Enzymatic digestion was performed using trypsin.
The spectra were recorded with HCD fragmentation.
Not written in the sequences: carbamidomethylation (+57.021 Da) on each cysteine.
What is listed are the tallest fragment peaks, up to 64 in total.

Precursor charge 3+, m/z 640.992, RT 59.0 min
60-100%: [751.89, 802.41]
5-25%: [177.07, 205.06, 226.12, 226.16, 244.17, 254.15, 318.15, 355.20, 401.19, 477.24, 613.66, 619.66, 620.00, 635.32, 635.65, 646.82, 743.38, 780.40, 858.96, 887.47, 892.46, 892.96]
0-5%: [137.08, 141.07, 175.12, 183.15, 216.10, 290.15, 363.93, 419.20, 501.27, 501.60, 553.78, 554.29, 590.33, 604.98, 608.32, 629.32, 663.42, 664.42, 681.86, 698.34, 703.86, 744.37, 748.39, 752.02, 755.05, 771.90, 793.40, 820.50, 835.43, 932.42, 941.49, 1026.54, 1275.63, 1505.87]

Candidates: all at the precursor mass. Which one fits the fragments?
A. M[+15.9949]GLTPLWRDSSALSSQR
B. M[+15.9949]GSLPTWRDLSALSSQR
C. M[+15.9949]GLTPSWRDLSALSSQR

A, peptide M[+15.9949]GLTPLWRDSSALSSQR. The b and y ions that match come to 14 for A, 7 for B and 11 for C.

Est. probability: 0.99
Interpreted peaks: [(175.12, "y1 +R"), (477.24, "y4 +SSQ"), (590.33, "y5 +L"), (748.39, "y7 +SA"), (835.43, "y8 +S"), (553.78, "y10^2 +RD"), (646.82, "y11^2 +W"), (751.89, "y13^2 +PL"), (802.41, "y14^2 +T"), (858.96, "y15^2 +L"), (887.47, "y16^2 +G"), (205.06, "b2 +M[+15.9949]G"), (318.15, "b3 +L"), (419.20, "b4 +T"), (1275.63, "y11-NH3"), (743.38, "y13-NH3^2"), (793.40, "y14-H2O^2"), (141.07, "b2-CH4SO"), (254.15, "b3-CH4SO"), (355.20, "b4-CH4SO"), (401.19, "b4-H2O"), (177.07, "a2"), (290.15, "a3"), (619.66, "precursor-CH4SO^3"), (635.32, "precursor-NH3^3"), (216.10, "int(SQ)"), (620.00, "precursor-CH4SO^3 13C"), (635.65, "precursor-NH3^3 13C")]